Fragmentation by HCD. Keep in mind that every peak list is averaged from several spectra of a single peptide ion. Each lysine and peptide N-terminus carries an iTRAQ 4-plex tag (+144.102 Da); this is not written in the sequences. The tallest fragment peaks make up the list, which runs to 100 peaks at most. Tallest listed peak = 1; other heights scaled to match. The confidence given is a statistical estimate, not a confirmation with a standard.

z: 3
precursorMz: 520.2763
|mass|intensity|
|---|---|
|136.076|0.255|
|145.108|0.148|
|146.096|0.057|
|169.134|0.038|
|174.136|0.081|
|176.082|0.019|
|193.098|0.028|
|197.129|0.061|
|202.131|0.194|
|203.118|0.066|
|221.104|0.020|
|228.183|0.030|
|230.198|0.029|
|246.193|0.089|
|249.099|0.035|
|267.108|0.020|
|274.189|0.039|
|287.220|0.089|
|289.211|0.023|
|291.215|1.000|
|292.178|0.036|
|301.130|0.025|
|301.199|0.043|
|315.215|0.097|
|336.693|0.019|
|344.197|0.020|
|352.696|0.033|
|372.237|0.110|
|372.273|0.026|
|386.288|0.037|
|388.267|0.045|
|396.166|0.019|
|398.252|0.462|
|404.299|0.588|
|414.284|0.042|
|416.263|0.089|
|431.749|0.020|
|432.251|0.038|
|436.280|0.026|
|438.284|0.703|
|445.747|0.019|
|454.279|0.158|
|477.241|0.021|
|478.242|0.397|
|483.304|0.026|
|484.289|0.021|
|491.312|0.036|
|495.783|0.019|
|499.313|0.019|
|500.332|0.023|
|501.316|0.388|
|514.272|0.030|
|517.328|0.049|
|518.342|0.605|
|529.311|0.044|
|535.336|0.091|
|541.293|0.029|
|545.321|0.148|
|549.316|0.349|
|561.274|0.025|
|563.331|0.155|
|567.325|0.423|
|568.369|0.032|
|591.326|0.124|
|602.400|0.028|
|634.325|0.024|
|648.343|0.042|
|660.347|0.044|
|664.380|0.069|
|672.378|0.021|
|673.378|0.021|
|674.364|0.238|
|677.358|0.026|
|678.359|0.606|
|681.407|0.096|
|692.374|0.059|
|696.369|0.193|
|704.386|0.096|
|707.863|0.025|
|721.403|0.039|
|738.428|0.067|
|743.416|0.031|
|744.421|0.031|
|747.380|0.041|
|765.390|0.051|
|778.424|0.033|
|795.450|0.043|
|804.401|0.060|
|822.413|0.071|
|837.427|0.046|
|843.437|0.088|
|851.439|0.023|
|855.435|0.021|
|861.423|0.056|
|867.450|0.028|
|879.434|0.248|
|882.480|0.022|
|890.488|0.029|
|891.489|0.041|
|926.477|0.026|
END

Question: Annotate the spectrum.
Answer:
y1 +K 291.215
y2 +F 438.284
y3 +E 567.325
y4 +H 704.386
y4++ 352.696
y5 +Y 867.450
y7++ +LT 541.293
y9++ +AD 634.325
b1 +F 292.178
b3 +AD 478.242
b4 +L 591.326
b5 +T 692.374
b6 +Y 855.435
b8++ +HE 561.274
y1-NH3 274.189
y3-H2O 549.316
b5-H2O 674.364
b6-H2O 837.427
a4 563.331
a5 664.380
prec-H2O+++ 514.272
imm(Y) 136.076
intact tag 145.108

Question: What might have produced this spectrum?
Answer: FADLTYHEFK (near certain)

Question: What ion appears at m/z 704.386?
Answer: m/z 704.386 = y4; the last 4 residues (HEFK), charge 1+.

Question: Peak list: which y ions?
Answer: y1, y2, y3, y4, y5, y7 and y9.

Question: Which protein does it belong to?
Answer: Falcipain-2a (FP2A, Q8I6U4), residues 214 to 223 (not unique: other genes encoding it, 1).